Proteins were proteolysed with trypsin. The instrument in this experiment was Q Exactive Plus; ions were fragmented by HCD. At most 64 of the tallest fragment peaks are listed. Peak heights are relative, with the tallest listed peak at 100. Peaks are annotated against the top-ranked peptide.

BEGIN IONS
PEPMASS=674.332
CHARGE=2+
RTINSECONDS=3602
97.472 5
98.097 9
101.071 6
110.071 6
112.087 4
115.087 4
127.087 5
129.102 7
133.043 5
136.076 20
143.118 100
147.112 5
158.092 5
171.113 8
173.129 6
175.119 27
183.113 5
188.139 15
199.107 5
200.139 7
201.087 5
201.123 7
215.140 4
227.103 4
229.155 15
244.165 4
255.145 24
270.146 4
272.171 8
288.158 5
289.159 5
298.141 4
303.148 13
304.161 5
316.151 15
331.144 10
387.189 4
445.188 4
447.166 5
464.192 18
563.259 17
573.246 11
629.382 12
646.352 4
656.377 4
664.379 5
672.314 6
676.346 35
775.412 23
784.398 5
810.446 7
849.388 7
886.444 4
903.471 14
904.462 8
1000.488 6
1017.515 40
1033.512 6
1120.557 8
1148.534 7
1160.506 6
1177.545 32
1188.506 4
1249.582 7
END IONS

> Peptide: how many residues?
Its length is 10 residues.

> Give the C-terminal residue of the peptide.
R = arginine.

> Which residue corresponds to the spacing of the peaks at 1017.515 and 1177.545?
The match is cysteine (C) with carbamidomethylation: gap 160.030, residue mass 160.031.

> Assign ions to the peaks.
175.12 is y1 | 304.16 is y2 | 464.19 is y3 | 563.26 is y4 | 676.35 is y5 | 775.41 is y6 | 903.47 is y7 | 1017.52 is y8 | 1177.55 is y9 | 171.11 is b1 | 331.14 is b2 | 445.19 is b3 | 573.25 is b4 | 672.31 is b5 | 158.09 is y1-NH3 | 447.17 is y3-NH3 | 886.44 is y7-NH3 | 1000.49 is y8-NH3 | 143.12 is a1 | 303.15 is a2 | 101.07 is immonium Q | 112.09 is immonium R-NH3 | 133.04 is immonium C(cam)

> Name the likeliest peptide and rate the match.
1. (+57.02)-IC(+57.02)NQVLVC(+57.02)ER, strong, 85%